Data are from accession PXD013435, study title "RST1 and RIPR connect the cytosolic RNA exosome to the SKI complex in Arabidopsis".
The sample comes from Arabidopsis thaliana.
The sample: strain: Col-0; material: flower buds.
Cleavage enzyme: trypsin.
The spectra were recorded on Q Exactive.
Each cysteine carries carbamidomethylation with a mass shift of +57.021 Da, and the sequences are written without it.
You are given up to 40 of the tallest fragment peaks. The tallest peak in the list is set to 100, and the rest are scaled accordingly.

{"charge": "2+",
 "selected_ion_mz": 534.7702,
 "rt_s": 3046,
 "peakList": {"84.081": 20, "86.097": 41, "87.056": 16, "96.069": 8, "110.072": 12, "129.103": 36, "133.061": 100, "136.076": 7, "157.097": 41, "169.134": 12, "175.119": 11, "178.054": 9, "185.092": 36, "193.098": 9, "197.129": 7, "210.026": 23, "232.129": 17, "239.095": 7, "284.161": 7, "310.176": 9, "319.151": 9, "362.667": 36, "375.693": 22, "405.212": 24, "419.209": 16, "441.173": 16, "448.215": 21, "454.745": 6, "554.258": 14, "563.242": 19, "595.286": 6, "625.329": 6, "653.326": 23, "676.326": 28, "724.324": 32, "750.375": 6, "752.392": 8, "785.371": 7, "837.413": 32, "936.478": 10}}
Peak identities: [(133.06, "y1"), (232.13, "y2"), (185.09, "b2"), (284.16, "b3"), (595.29, "b6"), (724.32, "b7"), (362.67, "b7^2"), (837.41, "b8"), (419.21, "b8^2"), (936.48, "b9"), (157.10, "a2"), (169.13, "int PV-CO"), (197.13, "int PV"), (441.17, "int SSHE"), (86.10, "imm(L/I)"), (87.06, "imm(N)"), (110.07, "imm(H)")]
Top candidate: SPVSSHELVN (prob. 99%)
Modifications: none
Theoretical neutral mass: 1067.5247 Da
Error: +1.0 ppm
Matched intensity: 56%
Bonds covered: 6 of 9
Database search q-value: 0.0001
Precursor neutral mass: 1067.526 Da